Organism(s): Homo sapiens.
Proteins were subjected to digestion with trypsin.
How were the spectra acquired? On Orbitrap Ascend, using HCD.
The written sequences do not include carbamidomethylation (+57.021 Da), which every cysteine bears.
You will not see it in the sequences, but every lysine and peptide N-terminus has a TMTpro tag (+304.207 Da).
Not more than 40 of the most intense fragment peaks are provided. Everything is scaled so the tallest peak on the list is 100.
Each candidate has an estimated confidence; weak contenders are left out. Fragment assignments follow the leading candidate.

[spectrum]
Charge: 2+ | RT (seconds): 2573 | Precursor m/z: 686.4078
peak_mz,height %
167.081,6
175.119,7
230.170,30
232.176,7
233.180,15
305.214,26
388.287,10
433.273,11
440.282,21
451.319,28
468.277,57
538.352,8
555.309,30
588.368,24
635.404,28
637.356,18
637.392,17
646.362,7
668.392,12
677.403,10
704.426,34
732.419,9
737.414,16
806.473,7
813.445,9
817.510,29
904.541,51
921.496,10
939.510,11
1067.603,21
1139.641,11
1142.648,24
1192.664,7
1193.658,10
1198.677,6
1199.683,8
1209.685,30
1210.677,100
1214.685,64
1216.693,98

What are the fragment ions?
[(451.32, "y1 +K"), (538.35, "y2 +S"), (635.40, "y3 +P"), (704.43, "y4 +S(-h2o)"), (817.51, "y5 +L"), (904.54, "y6 +S"), (468.28, "b1 +Y"), (555.31, "b2 +S"), (668.39, "b3 +L"), (737.41, "b4 +S(-h2o)"), (921.50, "b6 +PS"), (440.28, "a1"), (677.40, "precursor-18^2"), (305.21, "cleaved tag")]

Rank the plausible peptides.
YSLS(-h2o)PSK
Probability correct: 0.90

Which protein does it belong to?
RANBP2-like and GRIP domain-containing protein 1 (RGPD1, P0DJD0), residues 776 to 782 (other genes whose proteins hold it: 7).

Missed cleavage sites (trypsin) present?
Missed sites: 0.

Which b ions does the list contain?
b1, b2, b3, b4 and b6.

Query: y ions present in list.
y1, y2, y3, y4, y5 and y6.